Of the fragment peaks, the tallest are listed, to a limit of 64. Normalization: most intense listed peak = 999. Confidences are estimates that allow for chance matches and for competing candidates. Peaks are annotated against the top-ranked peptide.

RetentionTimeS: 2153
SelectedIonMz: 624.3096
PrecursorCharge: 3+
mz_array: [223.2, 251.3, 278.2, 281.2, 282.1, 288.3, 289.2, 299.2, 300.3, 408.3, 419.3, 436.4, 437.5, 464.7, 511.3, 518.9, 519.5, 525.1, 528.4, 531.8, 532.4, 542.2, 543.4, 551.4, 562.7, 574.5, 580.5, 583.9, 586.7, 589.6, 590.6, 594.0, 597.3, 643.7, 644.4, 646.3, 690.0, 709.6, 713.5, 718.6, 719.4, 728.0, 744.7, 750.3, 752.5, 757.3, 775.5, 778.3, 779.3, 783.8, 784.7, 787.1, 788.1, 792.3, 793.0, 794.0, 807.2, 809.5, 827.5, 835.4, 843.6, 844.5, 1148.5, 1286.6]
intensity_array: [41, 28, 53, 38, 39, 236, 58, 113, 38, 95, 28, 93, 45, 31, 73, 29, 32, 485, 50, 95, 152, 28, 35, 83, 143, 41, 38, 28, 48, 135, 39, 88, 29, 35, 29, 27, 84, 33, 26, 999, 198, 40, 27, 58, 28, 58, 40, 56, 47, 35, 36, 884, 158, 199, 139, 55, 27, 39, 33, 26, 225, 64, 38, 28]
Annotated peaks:
m/z 288.3: y2
m/z 531.8: y9++
m/z 589.6: y10++
m/z 646.3: y11++
m/z 690.0: y12++
m/z 718.6: y13++
m/z 787.1: y14++
m/z 525.1: y14+++
m/z 843.6: y15++
m/z 562.7: y15+++
m/z 299.2: b3
m/z 436.4: b4
m/z 809.5: b8
m/z 728.0: b14++
m/z 827.5: y7-NH3
m/z 281.2: b3-H2O
m/z 419.3: b4-NH3
m/z 408.3: a4
m/z 792.3: b15++ or b8-NH3
Proposed peptide: NALHGSNDFAAAEREIR
Reliability: very high, 99%
Next best: n/a
Formula: C78H123N27O27
Theoretical neutral mass: 1869.9082 Da
Precursor error: -0.6 ppm
Backbone bonds with an ion: 9 of 16
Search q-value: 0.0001
Measured neutral mass: 1869.907 Da
Order taken from the database: N1-A2, F9-R14, I16-R17

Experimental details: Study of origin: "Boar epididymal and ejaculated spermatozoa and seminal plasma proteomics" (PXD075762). The specimen is from Sus scrofa domesticus. Sample details: strain: Pietrain; material: epididymal spermatozoa; health: mature fertile; fraction: gel band 14; extract: SDS extraction, SDS-PAGE in-gel tryptic digest. The proteins underwent trypsin digestion. Fragmentation by CID; spectra measured on LTQ Orbitrap Velos. Low-resolution MS/MS; allow 0.5 m/z on fragment masses.